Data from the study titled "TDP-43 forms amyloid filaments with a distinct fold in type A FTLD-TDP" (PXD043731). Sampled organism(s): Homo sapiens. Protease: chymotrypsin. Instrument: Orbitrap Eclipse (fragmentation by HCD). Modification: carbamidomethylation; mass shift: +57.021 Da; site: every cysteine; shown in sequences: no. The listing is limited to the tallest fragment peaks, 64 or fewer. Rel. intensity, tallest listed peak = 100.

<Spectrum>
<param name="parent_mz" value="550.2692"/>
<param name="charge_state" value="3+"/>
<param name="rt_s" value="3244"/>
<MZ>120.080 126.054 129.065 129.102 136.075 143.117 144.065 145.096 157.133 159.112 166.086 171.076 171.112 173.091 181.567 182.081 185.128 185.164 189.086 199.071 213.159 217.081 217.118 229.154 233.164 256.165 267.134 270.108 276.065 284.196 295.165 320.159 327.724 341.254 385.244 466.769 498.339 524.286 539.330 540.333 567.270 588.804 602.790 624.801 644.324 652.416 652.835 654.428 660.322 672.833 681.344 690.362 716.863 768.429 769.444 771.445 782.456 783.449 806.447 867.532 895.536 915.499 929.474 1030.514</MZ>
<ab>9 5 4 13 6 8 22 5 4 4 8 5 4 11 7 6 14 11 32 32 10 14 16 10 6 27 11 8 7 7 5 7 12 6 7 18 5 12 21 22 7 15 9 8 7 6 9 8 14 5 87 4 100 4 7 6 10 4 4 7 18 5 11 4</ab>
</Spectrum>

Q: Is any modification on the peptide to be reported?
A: No, none.

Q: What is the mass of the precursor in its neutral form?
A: In daltons, 1647.786, from (m/z − 1.00728) × 3.

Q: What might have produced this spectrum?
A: DTAGQEDYDRLRPL
Probability correct: 99%

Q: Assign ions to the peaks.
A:
129.07  int AG
136.08  imm(Y)
145.10  int TA-CO
173.09  int TA
189.09  a2
199.07  b2-H2O
217.08  b2
229.15  y2
270.11  b3-H2O
327.72  y5^2
466.77  y7^2
498.34  y4
524.29  y8^2
588.80  y9^2
644.32  y10-NH3^2
652.84  y10^2
672.83  y11-NH3^2
681.34  y11^2
716.86  y12^2
915.50  y7-NH3

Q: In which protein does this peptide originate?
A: Cell division control protein 42 homolog (CDC42, P60953), residues 57 to 70 (shared; other genes: 8).

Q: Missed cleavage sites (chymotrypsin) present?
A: Uncut after Y8 and L11; total 2.

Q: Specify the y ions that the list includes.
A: y2, y4, y5, y7, y8, y9, y10, y11 and y12.